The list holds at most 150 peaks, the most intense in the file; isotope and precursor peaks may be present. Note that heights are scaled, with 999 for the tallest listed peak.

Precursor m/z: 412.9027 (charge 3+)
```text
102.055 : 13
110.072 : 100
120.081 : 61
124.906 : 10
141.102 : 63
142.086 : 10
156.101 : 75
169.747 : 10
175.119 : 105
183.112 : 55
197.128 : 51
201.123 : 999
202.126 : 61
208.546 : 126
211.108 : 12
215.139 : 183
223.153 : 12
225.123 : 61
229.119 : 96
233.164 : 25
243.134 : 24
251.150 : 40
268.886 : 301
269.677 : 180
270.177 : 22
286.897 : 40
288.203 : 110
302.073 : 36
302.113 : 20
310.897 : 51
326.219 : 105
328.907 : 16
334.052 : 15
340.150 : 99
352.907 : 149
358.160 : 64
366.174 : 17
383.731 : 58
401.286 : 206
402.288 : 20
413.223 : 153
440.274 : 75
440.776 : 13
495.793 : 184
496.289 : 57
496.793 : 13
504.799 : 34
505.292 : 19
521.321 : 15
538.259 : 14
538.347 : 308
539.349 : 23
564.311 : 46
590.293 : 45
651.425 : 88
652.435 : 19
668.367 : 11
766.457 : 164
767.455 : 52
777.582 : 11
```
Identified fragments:
* 175.119 = y1
* 288.203 = y2
* 401.286 = y3
* 538.347 = y4
* 269.677 = y4^2
* 651.425 = y5
* 326.219 = y5^2
* 766.457 = y6
* 383.731 = y6^2
* 440.274 = y7^2
* 504.799 = y8^2
* 229.119 = b2
* 358.160 = b3
* 521.321 = y4-NH3
* 495.793 = y8-H2O^2
* 211.108 = b2-H2O
* 340.150 = b3-H2O
* 201.123 = a2
* 215.139 = IE-CO internal
* 223.153 = IH-CO internal
* 225.123 = IE-H2O internal
* 243.134 = IE internal
* 251.150 = IH internal
* 366.174 = DIH internal
* 102.055 = immonium E
* 110.072 = immonium H
* 202.126 = a2 isotope
* 270.177 = y4^2 isotope
* 402.288 = y3 isotope
* 440.776 = y7^2 isotope
* 539.349 = y4 isotope
* 767.455 = y6 isotope
Assignment: DIELDIHIIR
Est. probability: 0.99
PTMs: none; Calculated monoisotopic mass: 1235.6874 Da; Error: -0.9 ppm; Intensity explained: 70%; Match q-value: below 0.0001; From protein: (thale cress) hypothetical protein (At2g05260, A0A178VX12); Precursor neutral mass: 1235.686 Da

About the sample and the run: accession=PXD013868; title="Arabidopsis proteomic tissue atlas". The sample was prepared from Arabidopsis thaliana. The proteins underwent trypsin digestion. Fragment spectra were generated by HCD and measured on Q Exactive HF.